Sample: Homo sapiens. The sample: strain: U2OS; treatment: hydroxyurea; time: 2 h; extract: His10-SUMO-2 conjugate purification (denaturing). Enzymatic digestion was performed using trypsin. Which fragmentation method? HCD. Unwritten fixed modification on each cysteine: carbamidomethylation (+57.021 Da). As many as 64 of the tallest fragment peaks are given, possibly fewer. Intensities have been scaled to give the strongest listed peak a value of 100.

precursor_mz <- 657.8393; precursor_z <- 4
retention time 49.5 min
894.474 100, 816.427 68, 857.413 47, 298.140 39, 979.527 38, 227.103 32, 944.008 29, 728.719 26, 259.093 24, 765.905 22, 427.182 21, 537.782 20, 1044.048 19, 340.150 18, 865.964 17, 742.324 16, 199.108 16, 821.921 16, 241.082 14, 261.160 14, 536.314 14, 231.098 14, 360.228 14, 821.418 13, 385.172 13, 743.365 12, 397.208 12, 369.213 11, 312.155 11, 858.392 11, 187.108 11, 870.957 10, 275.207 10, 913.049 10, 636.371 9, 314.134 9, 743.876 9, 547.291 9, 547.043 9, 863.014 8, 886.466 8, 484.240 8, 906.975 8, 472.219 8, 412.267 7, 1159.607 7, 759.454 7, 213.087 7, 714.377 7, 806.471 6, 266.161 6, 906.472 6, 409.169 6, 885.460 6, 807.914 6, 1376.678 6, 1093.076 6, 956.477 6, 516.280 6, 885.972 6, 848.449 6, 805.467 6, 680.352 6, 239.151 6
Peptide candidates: {"EEVSPEAVGVTSQRPVFCPFHKK": "confident"}
Molecular formula: C117H182N32O35S; Calculated mass: 2627.3166 Da; Share of listed intensity explained: 61%; Cleavages seen: 12 of 22; Protein match: Transcription intermediary factor 1-alpha (TRIM24, O15164); Position in protein: 206-228; Organism: Homo sapiens; Neutral mass: 2627.328 Da; Order taken from the database: V3-S4, V10-T11, S12-R14, P15-F17, C18-F20
Assigned peaks:
y15²⁺	894.474
y6	816.427
internal PEA	298.140
y17²⁺	979.527
internal PE	227.103
y16²⁺	944.008
y19³⁺	728.719
b2	259.093
y12²⁺	765.905
b4-H2O	427.182
y18²⁺	1044.048
b3-H2O	340.150
y14²⁺	865.964
b7	742.324
internal PE-CO	199.108
b2-H2O	241.082
a2	231.098
internal SPEA	385.172
internal PEAV	397.208
internal VS	187.108
y2	275.207
internal SPE	314.134
y3	412.267
y9	1159.607
internal HK	266.161
y13-NH3²⁺	807.914